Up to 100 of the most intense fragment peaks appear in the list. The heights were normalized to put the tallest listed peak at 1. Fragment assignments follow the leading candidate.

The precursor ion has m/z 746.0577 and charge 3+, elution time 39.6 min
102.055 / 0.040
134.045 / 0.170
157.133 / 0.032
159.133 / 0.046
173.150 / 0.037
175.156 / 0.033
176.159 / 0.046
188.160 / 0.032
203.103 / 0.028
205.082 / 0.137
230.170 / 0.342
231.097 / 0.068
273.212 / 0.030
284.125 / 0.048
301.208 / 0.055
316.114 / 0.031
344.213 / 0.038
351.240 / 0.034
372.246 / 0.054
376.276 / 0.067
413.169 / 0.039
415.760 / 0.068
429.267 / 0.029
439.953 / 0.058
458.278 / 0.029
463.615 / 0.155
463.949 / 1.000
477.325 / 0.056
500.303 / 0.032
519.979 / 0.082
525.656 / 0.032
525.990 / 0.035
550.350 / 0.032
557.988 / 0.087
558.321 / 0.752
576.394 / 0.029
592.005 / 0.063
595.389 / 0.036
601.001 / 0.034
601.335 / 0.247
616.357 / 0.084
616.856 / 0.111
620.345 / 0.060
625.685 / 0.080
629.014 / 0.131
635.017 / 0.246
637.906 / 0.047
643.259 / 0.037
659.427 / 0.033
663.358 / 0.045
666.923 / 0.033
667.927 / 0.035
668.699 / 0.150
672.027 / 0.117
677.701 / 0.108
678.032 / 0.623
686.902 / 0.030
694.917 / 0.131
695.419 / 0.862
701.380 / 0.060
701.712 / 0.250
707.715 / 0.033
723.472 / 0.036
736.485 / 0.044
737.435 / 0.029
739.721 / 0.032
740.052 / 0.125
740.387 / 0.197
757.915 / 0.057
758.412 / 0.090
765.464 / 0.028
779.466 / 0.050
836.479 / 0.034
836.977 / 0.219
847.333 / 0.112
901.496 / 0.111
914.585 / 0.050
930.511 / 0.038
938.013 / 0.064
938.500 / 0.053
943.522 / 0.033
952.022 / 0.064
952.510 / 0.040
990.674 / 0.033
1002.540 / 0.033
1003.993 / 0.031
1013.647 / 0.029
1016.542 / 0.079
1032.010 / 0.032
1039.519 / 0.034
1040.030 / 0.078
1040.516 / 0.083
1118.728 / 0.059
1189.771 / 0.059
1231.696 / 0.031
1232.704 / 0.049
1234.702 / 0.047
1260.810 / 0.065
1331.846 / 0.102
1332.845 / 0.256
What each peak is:
y1: 134.045
y2: 205.082
y8: 847.333
b1: 344.213
b2^2: 351.240
b3^2: 415.760
b5^2: 637.906
b6^2: 695.419
b8^2: 779.466
b9^2: 836.977
b10^2: 901.496
b11^2: 952.022
b12^2: 1016.542
y3-H2O: 316.114
b6-NH3^2: 686.902
precursor-H2O^3: 740.052
precursor-NH3^3: 740.387
internal-DPA: 284.125
internal-PADE: 413.169
internal-PADETE: 643.259
imm E: 102.055
whole tag: 230.170
Sequences that fit:
1. (+229.16)-NK(+229.16)ESK(+229.16)DPADETEAD	firm
Modified residues: a TMT 6/10/11-plex tag on the N-terminus, a TMT 6/10/11-plex tag on K2 and a TMT 6/10/11-plex tag on K5; Calculated monoisotopic mass: 2235.1475 Da; Precursor error: +1.7 ppm; Source protein: Stathmin (Stmn1, P54227); Location: 136-149; Precursor neutral mass: 2235.151 Da; Order not fixed by the main ion series: S4-K5, P7-A8

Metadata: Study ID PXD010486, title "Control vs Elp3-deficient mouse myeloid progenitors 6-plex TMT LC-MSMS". organism=Mus musculus. FACS-sorted Lin- Sca1- Kit+ cells; RIPA lysis, methanol-chloroform precipitation, TCEP/iodoacetamide, trypsin; TMT 6-plex labelling, offline C18 reversed-phase fractionation into 10 pools; nanoLC C18, Q Exactive Plus, top-20 DDA HCD. Protease used: trypsin.